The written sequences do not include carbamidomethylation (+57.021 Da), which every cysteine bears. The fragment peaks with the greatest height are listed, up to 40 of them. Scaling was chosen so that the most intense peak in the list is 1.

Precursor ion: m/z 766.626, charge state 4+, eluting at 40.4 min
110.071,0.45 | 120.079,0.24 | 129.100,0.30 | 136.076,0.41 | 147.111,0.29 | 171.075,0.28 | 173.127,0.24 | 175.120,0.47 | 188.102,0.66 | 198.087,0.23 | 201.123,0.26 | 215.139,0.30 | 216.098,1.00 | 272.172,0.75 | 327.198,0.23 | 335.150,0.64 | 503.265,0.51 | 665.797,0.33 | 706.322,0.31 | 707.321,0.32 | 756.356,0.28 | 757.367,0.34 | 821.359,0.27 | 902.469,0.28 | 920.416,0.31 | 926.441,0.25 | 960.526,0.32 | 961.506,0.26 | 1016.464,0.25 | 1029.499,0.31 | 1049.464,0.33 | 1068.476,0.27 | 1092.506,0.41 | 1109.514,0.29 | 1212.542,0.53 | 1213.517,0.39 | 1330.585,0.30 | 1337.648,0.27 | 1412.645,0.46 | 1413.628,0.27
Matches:
1. NTALETLHQNSITQVSIYEVDKQDCR via the M+1 peak (likely)
2. NTALETLHQN(deam)SITQVSIYEVDKQDCR (long shot)
Interpreted peaks under the best match: 175.120 = y1 | 335.150 = y2 | 706.322 = y5 | 821.359 = y6 | 920.416 = y7 | 1049.464 = y8 | 1212.542 = y9 | 1412.645 = y11 | 756.356 = y12^2 | 216.098 = b2 | 198.087 = b2-H2O | 188.102 = a2 | 173.127 = SI-CO internal | 201.123 = SI internal | 215.139 = TL internal | 110.071 = imm(H) | 136.076 = imm(Y) | 707.321 = y5 isotope

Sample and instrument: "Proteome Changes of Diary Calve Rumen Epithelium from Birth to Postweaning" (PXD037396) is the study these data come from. The analysed material came from Bos taurus. Experimental condition: strain: Holstein; material: rumen epithelium. The peptides result from digestion with trypsin. Spectra were acquired by HCD fragmentation; the instrument was Q Exactive HF.